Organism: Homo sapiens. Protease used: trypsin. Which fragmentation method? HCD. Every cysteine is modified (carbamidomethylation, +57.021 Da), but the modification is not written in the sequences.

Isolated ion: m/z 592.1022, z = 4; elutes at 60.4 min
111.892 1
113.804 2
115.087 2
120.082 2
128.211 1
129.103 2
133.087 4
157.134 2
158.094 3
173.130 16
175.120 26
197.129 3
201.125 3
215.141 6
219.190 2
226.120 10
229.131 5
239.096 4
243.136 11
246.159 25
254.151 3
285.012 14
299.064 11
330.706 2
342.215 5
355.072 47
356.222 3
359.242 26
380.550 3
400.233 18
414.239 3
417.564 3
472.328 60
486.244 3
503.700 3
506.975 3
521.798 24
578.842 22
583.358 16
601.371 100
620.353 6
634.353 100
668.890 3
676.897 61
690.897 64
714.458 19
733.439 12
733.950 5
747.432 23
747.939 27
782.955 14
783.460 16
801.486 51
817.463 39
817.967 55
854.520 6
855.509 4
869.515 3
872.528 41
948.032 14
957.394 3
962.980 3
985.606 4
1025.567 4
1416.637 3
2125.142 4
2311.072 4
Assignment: KRDERPLFPQILASIELLAR (prob. 99%)
Monoisotopic mass: 2364.3641 Da; Mass error: +6.6 ppm; Matched intensity: 76%; Backbone bonds with an ion: 14 of 19; Protein match: Serine/threonine-protein kinase B-raf (BRAF, P15056); Protein's organism: Homo sapiens; Order taken from the database: K1-D3, E4-R5, P6-F8
Assigned peaks: 175.120 y1; 246.159 y2; 359.242 y3; 472.328 y4; 601.371 y5; 714.458 y6; 801.486 y7; 872.528 y8; 985.606 y9; 400.233 b3; 229.131 b5^3+; 521.798 b8^2+; 380.550 b9^3+; 634.353 b10^2+; 690.897 b11^2+; 747.432 b12^2+; 782.955 b13^2+; 158.094 y1-NH3; 342.215 y3-NH3; 583.358 y5-H2O; 854.520 y8-H2O; 855.509 y8-NH3; 1025.567 b8-NH3; 817.463 b14-H2O^2+; 817.967 b14-NH3^2+; 173.130 int SI-CO; 201.125 int SI; 215.141 int IE-CO; 226.120 int PQ; 243.136 int IE; 356.222 int IEL; 120.082 Imm-F; 747.939 b12^2+ isotope; 783.460 b13^2+ isotope